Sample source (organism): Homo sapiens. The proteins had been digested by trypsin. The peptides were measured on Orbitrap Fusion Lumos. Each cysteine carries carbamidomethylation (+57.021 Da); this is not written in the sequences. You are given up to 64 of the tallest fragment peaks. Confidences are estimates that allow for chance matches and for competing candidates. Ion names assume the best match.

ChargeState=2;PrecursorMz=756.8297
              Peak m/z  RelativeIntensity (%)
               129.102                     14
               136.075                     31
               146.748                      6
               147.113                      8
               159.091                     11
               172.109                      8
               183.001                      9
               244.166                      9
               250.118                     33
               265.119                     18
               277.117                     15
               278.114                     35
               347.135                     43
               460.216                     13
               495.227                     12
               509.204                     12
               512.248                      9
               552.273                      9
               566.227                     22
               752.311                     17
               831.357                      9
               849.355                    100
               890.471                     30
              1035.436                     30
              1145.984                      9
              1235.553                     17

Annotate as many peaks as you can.
129.102 = y1-H2O, 136.075 = imm Y, 147.113 = y1, 159.091 = imm W, 250.118 = a2, 278.114 = b2, 347.135 = b3-H2O, 460.216 = b4-H2O, 509.204 = y4, 566.227 = y5, 752.311 = y6, 849.355 = y7, 1035.436 = y8, 1235.553 = y10

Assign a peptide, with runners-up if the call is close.
NYSLWPWGSCDK
P(correct): 99%